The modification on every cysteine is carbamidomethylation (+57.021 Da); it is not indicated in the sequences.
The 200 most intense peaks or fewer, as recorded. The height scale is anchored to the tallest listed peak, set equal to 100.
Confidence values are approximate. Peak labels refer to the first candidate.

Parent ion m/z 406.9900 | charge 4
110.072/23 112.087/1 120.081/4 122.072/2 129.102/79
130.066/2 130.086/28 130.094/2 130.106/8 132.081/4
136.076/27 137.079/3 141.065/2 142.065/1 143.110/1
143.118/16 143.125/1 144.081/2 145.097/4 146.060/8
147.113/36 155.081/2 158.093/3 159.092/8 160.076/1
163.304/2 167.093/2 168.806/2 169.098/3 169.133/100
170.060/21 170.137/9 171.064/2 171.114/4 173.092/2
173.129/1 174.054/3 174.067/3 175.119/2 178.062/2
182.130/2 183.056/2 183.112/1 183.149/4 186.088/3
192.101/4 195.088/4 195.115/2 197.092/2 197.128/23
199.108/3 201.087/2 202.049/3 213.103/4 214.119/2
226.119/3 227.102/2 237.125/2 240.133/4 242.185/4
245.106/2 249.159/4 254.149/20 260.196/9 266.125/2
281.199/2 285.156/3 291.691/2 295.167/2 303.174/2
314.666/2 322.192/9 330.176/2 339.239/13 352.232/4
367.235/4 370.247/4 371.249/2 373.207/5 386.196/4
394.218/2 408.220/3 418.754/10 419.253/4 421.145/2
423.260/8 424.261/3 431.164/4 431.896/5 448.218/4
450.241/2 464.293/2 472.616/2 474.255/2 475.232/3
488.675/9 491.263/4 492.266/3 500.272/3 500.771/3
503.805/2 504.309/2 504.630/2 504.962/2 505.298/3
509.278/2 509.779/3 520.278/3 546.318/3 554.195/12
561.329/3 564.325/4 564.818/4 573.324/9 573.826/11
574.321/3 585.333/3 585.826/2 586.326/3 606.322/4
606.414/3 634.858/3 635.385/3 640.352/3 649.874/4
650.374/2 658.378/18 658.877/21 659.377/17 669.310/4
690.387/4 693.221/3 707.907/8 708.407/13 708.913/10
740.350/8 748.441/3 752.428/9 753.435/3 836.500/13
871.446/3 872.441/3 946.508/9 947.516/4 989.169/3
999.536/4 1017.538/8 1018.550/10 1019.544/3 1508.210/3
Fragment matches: 147.11 (y1 +K), 260.20 (y2 +L), 423.26 (y3 +Y), 752.43 (y6 +SNK), 946.51 (y8 +GH), 1017.54 (y9 +A), 509.28 (y9^2+), 573.32 (y10^2+ +K), 658.38 (y12^2+ +GI), 707.91 (y13^2+ +V), 504.63 (y14^3+ +P), 367.24 (b4), 129.10 (y1-18), 130.09 (y1-17), 242.19 (y2-18), 999.54 (y9-18), 500.27 (y9-18^2+), 564.33 (y10-18^2+), 564.82 (y10-17^2+), 183.15 (a2), 339.24 (a4), 254.15 (int. PVG), 266.13 (int. AGH), 330.18 (int. SNK), 370.25 (int. GIKA), 394.22 (int. KAGH), 110.07 (imm. H), 136.08 (imm. Y), 137.08 (imm. Y iso1), 424.26 (y3 iso1), 500.77 (y9-18^2+ iso1), 504.96 (y14^3+ iso1), 505.30 (y14^3+ iso2), 509.78 (y9^2+ iso1), 573.83 (y10^2+ iso1), 658.88 (y12^2+ iso1), 659.38 (y12^2+ iso2), 708.41 (y13^2+ iso1), 708.91 (y13^2+ iso2), 753.44 (y6 iso1), 947.52 (y8 iso1)
Candidates:
1. IPVGIKAGHSNKYLK (confidence 90%)
Mods: none | Chemical formula: C75H125N21O19 | Calculated monoisotopic mass: 1623.9461 Da | Precursor mass error: -9.3 ppm | Explained intensity: 46% | Taxon: Homo sapiens | Neutral mass: 1623.931 Da | Order not fixed by the main ion series: G8-H9, S10-K12

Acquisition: In terms of species, the sample is from Homo sapiens. Digested with trypsin. The data were collected using HCD fragmentation.